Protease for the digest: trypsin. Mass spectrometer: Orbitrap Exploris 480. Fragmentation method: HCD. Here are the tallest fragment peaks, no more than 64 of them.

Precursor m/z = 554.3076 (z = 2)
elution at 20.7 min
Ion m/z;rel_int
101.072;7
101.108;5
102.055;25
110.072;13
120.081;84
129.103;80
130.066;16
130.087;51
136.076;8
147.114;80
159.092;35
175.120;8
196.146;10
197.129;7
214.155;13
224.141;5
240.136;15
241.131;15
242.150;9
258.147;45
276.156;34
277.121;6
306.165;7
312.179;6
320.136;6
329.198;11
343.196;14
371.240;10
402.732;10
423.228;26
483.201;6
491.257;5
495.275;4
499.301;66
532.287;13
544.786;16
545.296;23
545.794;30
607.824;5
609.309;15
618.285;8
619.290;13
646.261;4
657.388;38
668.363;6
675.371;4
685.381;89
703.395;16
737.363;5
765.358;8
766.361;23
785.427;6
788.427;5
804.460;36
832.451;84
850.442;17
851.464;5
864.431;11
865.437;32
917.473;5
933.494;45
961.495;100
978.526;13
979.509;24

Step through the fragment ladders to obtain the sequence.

The precursor m/z of 554.3076 at charge 2+ translates to a neutral mass of 1106.601 Da.

y ladder, starting at 19.018 for water plus a proton, read from the C-terminus:
y1 147.114: +128.096 = K
y2 276.156: +129.042 = E
y3 423.228: +147.072 = F
y4 609.309: +186.081 = W
y5 737.363: +128.054 = Q
y6 850.442: +113.079 = L/I
MH+ minus the last y ion: 257.17 = a gap that could be R + T

Take a proton (1.007) as the start and read the b series from the N-terminus:
b 371.240: +370.233 = an unassigned stretch
b 499.301: +128.061 = Q
b 685.381: +186.080 = W
b 832.451: +147.070 = F
b 961.495: +129.044 = E
(MH+ - H2O) less the final b ion: 128.10 = K

So far the sequence reads (257.17 Da)LQWFEK, with masses in place of the unread parts. Any L could be I.

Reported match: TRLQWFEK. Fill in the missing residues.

Gap 257.17 -> TR (257.149)
Peptide mass: 1106.587 Da (calculated).

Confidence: confident
Ions assigned: b7 = 961.495, b5 = 685.381, b6 = 832.451, immonium F = 120.081, y1-H2O = 129.103, y1 = 147.114, b4 = 499.301, y1-NH3 = 130.087, y2-H2O = 258.147, a7 = 933.494, a5 = 657.388, a6 = 804.460, immonium W = 159.092, y2 = 276.156, precursor-NH3 2+ = 545.794, y3 = 423.228, immonium E = 102.055, precursor-H2O 2+ = 545.296, y6 = 850.442, b2-NH3 = 241.131, y4 = 609.309, b5 2+ = 343.196, internal LQ-CO = 214.155, b3 = 371.240, internal LQ = 242.150, immonium Q = 101.072, b5-NH3 = 668.363, internal FE = 277.121, immonium K = 101.108, y5 = 737.363